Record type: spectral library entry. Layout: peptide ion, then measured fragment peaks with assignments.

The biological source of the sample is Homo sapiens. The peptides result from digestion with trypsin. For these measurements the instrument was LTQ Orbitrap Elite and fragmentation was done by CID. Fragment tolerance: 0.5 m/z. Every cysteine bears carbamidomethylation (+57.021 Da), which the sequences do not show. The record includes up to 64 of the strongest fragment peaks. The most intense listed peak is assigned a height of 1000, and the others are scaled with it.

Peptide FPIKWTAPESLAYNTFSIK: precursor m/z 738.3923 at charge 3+
	1158.69/40 = b10 isotope
	1157.74/71 = b10
	1127.76/50
	1057.73/51 = y9 isotope
	1056.68/63 = y9
	1044.61/36
	1025.29/66
	985.35/46 = y17++
	944.60/209 = y8 isotope
	943.65/353 = y8
	918.19/37
	861.52/83
	860.51/197 = b15++
	856.55/225
	855.71/1000
	854.47/52
	848.13/35
	847.23/114
	844.51/36 = b7
	830.59/80
	829.50/222
	774.54/49
	767.57/57
	765.78/55
	727.55/57
	726.89/139
	725.61/35
	721.31/41
	717.69/42
	713.22/71
	703.66/39
	694.12/49
	693.09/169
	689.82/56
	688.00/37
	684.64/63
	683.72/81
	682.42/37
	680.20/37
	677.58/397
	675.76/37
	672.09/42
	669.60/50
	668.81/103
	667.47/86
	666.47/345
	665.76/36
	657.41/35
	654.14/36
	649.75/42
	636.09/114 = b11++
	627.52/71
	626.83/90 = b11-H2O++
	622.24/69
	609.22/41
	579.65/141 = b10++
	571.05/45
	570.34/103 = b10-H2O++
	565.62/41
	544.08/69
	487.47/45 = b4 isotope
	486.38/225 = b4
	358.26/36 = b3
	339.37/42
Certainty: probable, 95%